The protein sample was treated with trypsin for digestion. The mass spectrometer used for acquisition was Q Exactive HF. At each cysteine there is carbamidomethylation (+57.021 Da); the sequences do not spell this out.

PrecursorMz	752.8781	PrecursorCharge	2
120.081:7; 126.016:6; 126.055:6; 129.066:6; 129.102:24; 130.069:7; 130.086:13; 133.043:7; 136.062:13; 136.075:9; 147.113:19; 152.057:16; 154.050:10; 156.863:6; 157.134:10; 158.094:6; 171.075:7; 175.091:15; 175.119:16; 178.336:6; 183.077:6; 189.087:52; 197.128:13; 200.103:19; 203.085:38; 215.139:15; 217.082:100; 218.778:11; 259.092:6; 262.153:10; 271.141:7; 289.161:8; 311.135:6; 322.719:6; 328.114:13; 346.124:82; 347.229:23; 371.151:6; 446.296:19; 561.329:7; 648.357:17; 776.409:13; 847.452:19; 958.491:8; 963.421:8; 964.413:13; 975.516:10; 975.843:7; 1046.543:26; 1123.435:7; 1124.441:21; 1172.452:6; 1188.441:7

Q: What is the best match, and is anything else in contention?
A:
1. SEEIAQAQSDVSLK | confident

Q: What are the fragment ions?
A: y1 147.113 | y3 347.229 | y4 446.296 | y5 561.329 | y6 648.357 | y7 776.409 | y8 847.452 | y9 975.516 | y10 1046.543 | b2 217.082 | b3 346.124 | y1-18 129.102 | y1-17 130.086 | y9-17 958.491 | b3-18 328.114 | a2 189.087 | int AQ 200.103 | int EE 259.092 | int AQA 271.141

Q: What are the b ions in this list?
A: b2 and b3.

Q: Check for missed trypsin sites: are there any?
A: No missed cleavages.